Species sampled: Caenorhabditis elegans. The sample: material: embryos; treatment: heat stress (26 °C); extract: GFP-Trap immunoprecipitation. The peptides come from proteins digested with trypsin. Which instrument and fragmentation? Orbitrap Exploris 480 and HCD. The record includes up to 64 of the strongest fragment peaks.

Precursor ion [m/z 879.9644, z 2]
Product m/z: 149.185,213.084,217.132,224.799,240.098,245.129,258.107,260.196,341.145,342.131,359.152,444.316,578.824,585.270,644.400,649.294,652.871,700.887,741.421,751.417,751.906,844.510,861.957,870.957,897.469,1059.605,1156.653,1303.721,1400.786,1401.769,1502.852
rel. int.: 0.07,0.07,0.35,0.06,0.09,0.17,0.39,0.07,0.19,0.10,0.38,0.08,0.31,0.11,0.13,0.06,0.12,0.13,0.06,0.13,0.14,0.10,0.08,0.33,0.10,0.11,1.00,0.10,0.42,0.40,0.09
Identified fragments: 260.196 (y2 +IK); 444.316 (y4 +AL); 644.400 (y6 +AE); 844.510 (y8 +SI); 1059.605 (y10 +SQ); 1156.653 (y11 +P); 578.824 (y11^2+); 1303.721 (y12 +F); 1400.786 (y13 +P); 700.887 (y13^2+); 751.417 (y14^2+ +T); 258.107 (b2 +QE); 359.152 (b3 +T); 240.098 (b2-H2O); 341.145 (b3-H2O); 342.131 (b3-NH3); 585.270 (b5-H2O); 870.957 (prec-H2O^2+); 217.132 (int(PF-CO)); 245.129 (int(PF))
Best match: QETPFPSQSIAEALIK, high, 99%
Chemical formula: C79H127N19O26
Precursor mass error: -3.2 ppm
Explained intensity: 79%
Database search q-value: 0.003
From protein: Vitellogenin-2 (vit-2, P05690)
Taxon: Caenorhabditis elegans
Precursor neutral mass: 1757.914 Da
Termini: one end was not made by the enzyme
Order not fixed by the main ion series: Q1-E2, S7-Q8, S9-I10, A11-E12, A13-L14, I15-K16